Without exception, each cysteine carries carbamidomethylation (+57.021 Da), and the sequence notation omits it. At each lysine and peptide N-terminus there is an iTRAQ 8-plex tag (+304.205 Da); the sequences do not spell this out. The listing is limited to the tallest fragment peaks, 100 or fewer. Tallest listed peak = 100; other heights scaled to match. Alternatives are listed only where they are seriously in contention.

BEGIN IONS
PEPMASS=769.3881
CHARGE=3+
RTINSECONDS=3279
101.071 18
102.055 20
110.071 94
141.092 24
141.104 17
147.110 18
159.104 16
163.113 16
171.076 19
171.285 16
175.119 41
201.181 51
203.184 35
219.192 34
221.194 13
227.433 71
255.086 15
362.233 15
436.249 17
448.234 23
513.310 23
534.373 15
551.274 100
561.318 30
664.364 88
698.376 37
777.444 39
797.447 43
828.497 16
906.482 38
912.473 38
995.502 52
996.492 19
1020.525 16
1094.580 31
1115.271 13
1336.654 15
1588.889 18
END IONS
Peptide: MDILENQVM[Oxidation]DVHLAMAR (99%)
Modified residues: oxidation on M9 | Elemental formula: C90[13C]7H164N27[15N]O30S3 | Monoisotopic mass: 2305.1535 Da | Precursor mass error: -4.8 ppm | Share of listed intensity explained: 60% | Measured neutral mass: 2305.142 Da | Residues whose order the peaks leave open: Q7-M9, A14-A16
Fragment matches: {"b2": 551.274, "imm. H": 110.071, "b3": 664.364, "y9-CH4SO": 995.502, "y7": 797.447, "y1": 175.119, "b4": 777.444, "y8": 912.473, "b5": 906.482, "y6": 698.376, "y10-CH4SO": 1094.580, "y5": 561.318, "y4": 448.234, "imm. E": 102.055, "imm. Q": 101.071, "b1": 436.249, "b6": 1020.525}

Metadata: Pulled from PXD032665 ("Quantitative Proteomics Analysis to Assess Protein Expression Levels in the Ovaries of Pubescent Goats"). The biological material was derived from Capra hircus. Recorded for this sample: strain: Anhui white goat; material: ovary; itraq mix: prepubertal and pubertal ovaries. The proteins underwent trypsin digestion. Data acquired on Q Exactive HF.